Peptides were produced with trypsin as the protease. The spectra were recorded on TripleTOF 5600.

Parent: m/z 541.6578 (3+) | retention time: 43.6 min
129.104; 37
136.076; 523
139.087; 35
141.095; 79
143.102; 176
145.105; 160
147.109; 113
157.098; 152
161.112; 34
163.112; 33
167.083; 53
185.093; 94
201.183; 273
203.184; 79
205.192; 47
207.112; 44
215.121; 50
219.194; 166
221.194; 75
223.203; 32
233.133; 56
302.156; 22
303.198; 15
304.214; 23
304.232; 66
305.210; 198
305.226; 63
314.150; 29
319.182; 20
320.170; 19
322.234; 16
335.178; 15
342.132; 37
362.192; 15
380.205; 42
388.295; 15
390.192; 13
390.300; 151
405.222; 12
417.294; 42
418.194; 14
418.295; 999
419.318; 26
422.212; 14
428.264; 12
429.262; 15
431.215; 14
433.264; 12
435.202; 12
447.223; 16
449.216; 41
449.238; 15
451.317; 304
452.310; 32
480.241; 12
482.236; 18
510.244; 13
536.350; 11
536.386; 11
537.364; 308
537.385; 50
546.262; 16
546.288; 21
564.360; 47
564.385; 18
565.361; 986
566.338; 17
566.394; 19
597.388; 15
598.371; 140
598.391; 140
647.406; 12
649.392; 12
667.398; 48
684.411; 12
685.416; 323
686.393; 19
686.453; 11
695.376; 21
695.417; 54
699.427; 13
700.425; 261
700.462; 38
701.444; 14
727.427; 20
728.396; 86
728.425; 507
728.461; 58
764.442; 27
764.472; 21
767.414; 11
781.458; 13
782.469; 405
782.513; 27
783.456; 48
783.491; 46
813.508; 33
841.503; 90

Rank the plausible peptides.
- (itraq8)-LFYIPSFK(itraq8), probability 0.99

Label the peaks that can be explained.
136.076 = Imm-Y, 157.098 = int PS-CO, 167.083 = int PS-H2O, 185.093 = int PS, 305.210 = whole tag, 390.300 = a1, 418.295 = b1, 451.317 = y1, 537.364 = a2, 565.361 = b2, 598.391 = y2, 667.398 = y3-H2O, 685.416 = y3, 700.425 = a3, 728.425 = b3, 782.469 = y4, 841.503 = b4